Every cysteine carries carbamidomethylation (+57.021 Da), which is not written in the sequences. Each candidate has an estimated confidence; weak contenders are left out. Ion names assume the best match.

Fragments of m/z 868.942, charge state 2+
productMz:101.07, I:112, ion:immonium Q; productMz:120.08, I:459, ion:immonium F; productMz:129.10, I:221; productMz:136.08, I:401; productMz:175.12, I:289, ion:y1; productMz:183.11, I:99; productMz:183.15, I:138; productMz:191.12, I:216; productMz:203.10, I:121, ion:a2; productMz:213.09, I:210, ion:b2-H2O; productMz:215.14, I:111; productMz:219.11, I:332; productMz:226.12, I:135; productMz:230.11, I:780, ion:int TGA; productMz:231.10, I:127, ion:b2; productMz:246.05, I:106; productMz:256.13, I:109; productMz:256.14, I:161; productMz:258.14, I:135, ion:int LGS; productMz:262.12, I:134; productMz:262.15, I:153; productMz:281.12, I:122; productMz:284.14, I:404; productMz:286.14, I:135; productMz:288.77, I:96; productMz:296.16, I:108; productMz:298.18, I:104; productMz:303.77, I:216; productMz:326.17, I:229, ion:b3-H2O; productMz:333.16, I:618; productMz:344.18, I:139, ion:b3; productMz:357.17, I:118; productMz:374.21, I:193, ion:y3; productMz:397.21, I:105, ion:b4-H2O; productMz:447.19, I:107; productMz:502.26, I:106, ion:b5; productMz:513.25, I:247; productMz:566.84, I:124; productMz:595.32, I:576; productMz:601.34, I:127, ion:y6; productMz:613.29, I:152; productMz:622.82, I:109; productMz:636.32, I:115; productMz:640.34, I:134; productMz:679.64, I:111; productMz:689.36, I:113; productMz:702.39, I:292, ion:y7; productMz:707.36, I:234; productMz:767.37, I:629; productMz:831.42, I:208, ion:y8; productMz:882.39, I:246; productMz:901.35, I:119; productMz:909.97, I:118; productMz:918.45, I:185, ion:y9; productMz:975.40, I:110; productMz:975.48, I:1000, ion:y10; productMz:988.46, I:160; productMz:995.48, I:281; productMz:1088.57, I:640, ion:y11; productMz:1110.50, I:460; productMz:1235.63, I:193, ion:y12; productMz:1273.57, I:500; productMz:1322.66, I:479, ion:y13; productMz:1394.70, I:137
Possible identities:
  ETLASFLGSETGAVAQR [0.99]
Modifications: none
Elemental formula: C74H121N21O27
Monoisotopic mass: 1735.8741 Da
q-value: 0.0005
From protein: Integrin beta (LOC116296725, A0A6P8I7I9)
Residues: 330-346
Stretches of unproven order: E1-T2, G12-V14, A15-Q16

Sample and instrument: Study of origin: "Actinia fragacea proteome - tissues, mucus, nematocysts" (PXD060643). Species: Actinia fragacea. Sample details: extract: SDT buffer protein extract, trypsin digest. The proteins were cleaved with trypsin. Spectra were acquired on Q Exactive HF.